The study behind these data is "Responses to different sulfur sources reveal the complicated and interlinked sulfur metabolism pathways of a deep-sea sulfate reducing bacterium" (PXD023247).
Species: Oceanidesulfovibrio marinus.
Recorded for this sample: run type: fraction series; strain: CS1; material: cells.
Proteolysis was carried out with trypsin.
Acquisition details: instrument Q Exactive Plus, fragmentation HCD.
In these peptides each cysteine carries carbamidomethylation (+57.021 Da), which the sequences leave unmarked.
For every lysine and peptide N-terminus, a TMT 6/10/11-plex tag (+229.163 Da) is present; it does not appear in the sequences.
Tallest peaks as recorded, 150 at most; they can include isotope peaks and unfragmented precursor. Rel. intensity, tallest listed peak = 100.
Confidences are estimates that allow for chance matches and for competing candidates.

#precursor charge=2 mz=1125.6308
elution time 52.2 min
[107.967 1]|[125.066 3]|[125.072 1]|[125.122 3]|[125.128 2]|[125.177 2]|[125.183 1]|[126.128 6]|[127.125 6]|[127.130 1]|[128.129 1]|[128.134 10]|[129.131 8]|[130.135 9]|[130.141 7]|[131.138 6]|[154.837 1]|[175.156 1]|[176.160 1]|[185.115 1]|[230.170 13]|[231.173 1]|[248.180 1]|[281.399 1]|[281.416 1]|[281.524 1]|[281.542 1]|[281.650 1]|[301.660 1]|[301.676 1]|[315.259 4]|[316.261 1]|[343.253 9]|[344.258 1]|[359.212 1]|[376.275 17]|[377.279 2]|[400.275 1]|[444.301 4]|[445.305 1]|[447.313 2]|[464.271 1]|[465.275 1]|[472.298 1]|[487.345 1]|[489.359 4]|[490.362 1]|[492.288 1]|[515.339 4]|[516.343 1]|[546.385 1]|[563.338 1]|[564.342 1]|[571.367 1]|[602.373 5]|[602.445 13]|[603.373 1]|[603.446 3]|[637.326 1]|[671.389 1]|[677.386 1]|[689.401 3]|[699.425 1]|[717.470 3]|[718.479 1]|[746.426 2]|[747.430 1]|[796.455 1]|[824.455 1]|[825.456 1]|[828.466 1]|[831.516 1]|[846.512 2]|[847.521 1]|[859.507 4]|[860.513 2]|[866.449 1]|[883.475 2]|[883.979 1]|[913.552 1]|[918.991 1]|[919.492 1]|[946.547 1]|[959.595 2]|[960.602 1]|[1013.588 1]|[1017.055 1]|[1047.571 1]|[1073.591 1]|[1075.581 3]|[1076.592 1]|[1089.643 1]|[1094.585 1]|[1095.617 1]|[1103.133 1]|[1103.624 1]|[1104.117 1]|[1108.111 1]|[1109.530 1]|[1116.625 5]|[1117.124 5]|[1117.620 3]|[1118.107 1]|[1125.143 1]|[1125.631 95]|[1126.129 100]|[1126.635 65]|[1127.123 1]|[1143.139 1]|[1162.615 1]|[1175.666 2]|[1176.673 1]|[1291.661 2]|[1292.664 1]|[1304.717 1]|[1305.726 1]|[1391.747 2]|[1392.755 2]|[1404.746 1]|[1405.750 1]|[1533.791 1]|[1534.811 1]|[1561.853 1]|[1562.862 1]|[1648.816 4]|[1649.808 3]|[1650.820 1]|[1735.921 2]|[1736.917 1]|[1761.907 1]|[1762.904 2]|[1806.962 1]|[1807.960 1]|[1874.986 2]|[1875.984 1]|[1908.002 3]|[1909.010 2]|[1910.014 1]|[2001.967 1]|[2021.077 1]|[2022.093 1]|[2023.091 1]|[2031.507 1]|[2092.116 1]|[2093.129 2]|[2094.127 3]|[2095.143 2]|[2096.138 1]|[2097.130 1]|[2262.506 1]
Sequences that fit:
* ITASSGLSESEIEN[Deamidated]LIK: 99%
Modifications: deamidation on N14 | Elemental formula: C92[13C]8H170N20[15N]2O35 | Error: +2.8 ppm | Intensity explained: 88% | Bonds covered: 16 of 16 | Protein: Chaperone protein DnaK (dnaK, A0A6P1ZEN0)
Annotated peaks:
376.275: y1
489.359: y2
602.445: y3
717.470: y4
846.512: y5
959.595: y6
1175.666: y8
1304.717: y9
1391.747: y10
1561.853: y12
1735.921: y14
1806.962: y15
1908.002: y16
343.253: b1
444.301: b2
515.339: b3
602.373: b4
689.401: b5
746.426: b6
859.507: b7
946.547: b8
1075.581: b9
1162.615: b10
1291.661: b11
1404.746: b12
1533.791: b13
1648.816: b14
1761.907: b15
1874.986: b16
671.389: b5-H2O
315.259: a1
487.345: a3
831.516: a7
1116.625: parent-H2O++
1125.631: parent++
230.170: tag ion
126.128: tag reporter
127.125: tag reporter
127.130: tag reporter
128.129: tag reporter
128.134: tag reporter
129.131: tag reporter
130.135: tag reporter
130.141: tag reporter
131.138: tag reporter
231.173: tag ion M+1
316.261: a1 M+1
344.258: b1 M+1
377.279: y1 M+1
445.305: b2 M+1
490.362: y2 M+1
516.343: b3 M+1
603.373: b4 M+1
603.446: y3 M+1
718.479: y4 M+1
747.430: b6 M+1
847.521: y5 M+1
860.513: b7 M+1
960.602: y6 M+1
1076.592: b9 M+1
1117.124: parent-H2O++ M+1
1117.620: parent-H2O++ M+2
1126.129: parent++ M+1
1126.635: parent++ M+2
1176.673: y8 M+1
1292.664: b11 M+1
1305.726: y9 M+1
1392.755: y10 M+1
1405.750: b12 M+1
1562.862: y12 M+1
1649.808: b14 M+1
1650.820: b14 M+2
1736.917: y14 M+1
1762.904: b15 M+1
1807.960: y15 M+1
1875.984: b16 M+1
1909.010: y16 M+1
1910.014: y16 M+2